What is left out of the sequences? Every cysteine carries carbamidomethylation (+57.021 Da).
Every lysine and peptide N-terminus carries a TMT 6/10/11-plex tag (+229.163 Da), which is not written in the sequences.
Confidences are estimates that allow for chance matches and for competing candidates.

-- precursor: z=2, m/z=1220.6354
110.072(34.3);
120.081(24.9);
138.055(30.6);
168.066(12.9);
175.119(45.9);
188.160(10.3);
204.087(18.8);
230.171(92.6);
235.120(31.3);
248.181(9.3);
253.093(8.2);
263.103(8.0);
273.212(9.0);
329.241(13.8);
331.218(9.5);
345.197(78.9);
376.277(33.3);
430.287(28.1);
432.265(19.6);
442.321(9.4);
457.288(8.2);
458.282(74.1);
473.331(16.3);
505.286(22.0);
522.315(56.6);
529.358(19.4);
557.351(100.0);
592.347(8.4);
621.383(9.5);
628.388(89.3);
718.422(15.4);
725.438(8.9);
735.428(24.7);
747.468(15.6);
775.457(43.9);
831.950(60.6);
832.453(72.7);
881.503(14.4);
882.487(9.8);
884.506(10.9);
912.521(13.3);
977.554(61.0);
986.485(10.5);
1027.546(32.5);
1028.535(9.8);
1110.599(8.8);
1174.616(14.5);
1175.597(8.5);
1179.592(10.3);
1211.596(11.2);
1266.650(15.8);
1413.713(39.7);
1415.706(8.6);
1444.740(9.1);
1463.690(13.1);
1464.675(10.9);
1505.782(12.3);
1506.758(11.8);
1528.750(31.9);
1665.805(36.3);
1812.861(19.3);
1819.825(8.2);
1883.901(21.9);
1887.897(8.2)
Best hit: DLVAFHDFSSDLENVPHLR
Assignment confidence: firm
Elemental formula: C107[13C]4H167N28[15N]O33
Theoretical neutral mass: 2439.2386 Da
Mass error: +7.2 ppm
Share of listed intensity explained: 67%
Source protein: Prolargin (PRELP, P51888)
Residues: 335-353
Organism: Homo sapiens
Neutral mass: 2439.256 Da
Termini: one end was not made by the enzyme
Annotated peaks: y1 (175.119), y4 (522.315), y5 (621.383), y6 (735.428), y8 (977.554), y11 (1266.650), y12 (1413.713), y13 (1528.750), y14 (1665.805), y15 (1812.861), y16 (1883.901), b1 (345.197), b2 (458.282), b3 (557.351), b4 (628.388), b5 (775.457), b6 (912.521), b7 (1027.546), b8 (1174.616), b11 (1463.690), y4-NH3 (505.286), a2 (430.287), a3 (529.358), int. PH (235.120), int. HD (253.093), int. DF (263.103), Imm-H (110.072), Imm-F (120.081), intact tag (230.171)

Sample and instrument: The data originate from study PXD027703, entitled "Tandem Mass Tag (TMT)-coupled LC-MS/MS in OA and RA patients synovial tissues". organism=Homo sapiens. Conditions of this sample: run type: fraction series; material: synovial tissue; mixed groups: rheumatoid arthritis pools and osteoarthritis pools; extract: high pH reversed-phase peptide fraction. For digestion, trypsin was used. The fragmentation method was HCD, and the measurements were made on Q Exactive.